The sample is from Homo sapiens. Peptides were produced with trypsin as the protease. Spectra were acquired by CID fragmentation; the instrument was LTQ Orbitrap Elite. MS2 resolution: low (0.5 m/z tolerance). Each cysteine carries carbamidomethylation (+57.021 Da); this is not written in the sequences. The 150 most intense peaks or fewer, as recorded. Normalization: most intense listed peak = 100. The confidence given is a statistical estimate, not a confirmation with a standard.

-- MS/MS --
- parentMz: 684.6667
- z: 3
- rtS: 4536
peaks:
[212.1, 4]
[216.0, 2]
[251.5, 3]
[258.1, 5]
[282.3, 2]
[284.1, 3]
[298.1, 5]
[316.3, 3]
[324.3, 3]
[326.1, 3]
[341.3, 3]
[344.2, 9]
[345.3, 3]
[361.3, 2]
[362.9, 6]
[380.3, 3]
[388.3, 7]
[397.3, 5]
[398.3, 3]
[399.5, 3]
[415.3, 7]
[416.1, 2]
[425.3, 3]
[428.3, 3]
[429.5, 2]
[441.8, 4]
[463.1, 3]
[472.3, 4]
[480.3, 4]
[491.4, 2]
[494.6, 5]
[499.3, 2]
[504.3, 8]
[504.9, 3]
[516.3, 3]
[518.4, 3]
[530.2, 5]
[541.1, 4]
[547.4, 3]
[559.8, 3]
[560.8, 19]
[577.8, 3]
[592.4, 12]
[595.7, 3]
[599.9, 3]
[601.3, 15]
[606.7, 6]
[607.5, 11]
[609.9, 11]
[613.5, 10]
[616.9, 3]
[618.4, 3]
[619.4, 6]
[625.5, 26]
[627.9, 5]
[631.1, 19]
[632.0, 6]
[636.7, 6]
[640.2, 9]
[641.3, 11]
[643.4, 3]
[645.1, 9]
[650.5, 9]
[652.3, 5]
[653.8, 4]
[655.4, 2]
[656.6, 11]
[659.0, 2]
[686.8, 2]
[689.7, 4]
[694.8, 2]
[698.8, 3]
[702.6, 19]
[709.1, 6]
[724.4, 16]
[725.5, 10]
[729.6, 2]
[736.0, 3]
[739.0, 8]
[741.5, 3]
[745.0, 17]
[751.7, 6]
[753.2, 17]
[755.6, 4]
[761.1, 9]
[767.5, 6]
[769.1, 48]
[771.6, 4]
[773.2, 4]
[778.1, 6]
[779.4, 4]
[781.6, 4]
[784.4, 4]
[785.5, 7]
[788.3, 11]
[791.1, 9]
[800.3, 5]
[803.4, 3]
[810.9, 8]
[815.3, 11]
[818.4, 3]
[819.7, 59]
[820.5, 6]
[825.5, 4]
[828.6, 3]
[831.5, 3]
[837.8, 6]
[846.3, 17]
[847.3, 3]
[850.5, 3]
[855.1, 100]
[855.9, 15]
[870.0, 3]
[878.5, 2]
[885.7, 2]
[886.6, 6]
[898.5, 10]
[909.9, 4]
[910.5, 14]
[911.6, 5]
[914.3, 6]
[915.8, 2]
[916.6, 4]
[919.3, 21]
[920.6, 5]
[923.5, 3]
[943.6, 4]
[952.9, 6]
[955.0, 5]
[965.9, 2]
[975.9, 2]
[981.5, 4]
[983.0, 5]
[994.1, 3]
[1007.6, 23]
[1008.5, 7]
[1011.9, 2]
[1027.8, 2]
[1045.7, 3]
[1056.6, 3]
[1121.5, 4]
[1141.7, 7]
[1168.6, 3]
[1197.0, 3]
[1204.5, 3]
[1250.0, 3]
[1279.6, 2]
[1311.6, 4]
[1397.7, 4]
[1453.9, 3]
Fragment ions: b4+ = 344.2, y3+ = 361.3, b5+ = 415.3, b5+ 13C = 416.1, b6+ = 516.3, y9++ = 560.8, y10++ = 625.5, b7+ = 702.6, y6+ = 724.4, y12++ = 769.1, b8+ = 803.4, y13++ = 819.7, b15++ or y14-H2O++ = 846.3, y14++ = 855.1, y7+ or b16++ = 910.5, y15++ = 919.3, y8+ = 1007.6, y8+ 13C = 1008.5, b10+ = 1045.7
Shortlist:
#1 SGAQATWTELPWPHEKVD	0.99
Calculated mass: 2050.9749 Da; Matched intensity: 37%; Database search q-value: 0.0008; Neutral mass: 2050.978 Da; Stretches of unproven order: S1-A3, P11-W12, P13-E15, K16-D18